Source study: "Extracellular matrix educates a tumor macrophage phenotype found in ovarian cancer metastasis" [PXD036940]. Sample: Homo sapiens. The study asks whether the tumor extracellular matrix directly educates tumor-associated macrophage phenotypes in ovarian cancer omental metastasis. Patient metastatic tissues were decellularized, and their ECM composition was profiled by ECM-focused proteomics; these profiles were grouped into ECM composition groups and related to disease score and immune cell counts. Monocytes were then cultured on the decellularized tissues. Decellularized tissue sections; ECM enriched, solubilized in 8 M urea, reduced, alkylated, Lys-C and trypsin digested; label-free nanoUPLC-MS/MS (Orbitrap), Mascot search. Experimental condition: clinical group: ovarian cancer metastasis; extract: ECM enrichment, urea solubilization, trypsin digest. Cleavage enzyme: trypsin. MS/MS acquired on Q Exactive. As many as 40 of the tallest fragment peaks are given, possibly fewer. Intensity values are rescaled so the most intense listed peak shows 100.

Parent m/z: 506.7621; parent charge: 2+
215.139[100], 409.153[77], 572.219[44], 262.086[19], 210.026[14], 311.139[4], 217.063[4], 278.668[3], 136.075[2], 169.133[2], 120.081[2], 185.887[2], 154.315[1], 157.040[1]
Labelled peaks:
215.14	y2
262.09	b2
409.15	b3
572.22	b4
311.14	int. FY
120.08	imm(F)
136.08	imm(Y)
Best match: M(+15.99)NFYILPV - 98%
PTMs: oxidation on M1; Formula: C49H73N9O12S; Bond coverage: 4 of 7; From protein: Mast cell carboxypeptidase A (CPA3, P15088); Protein positions: 210-217; Specificity: one end was not made by the enzyme; Residues the ladder does not order: M1-N2, P7-V8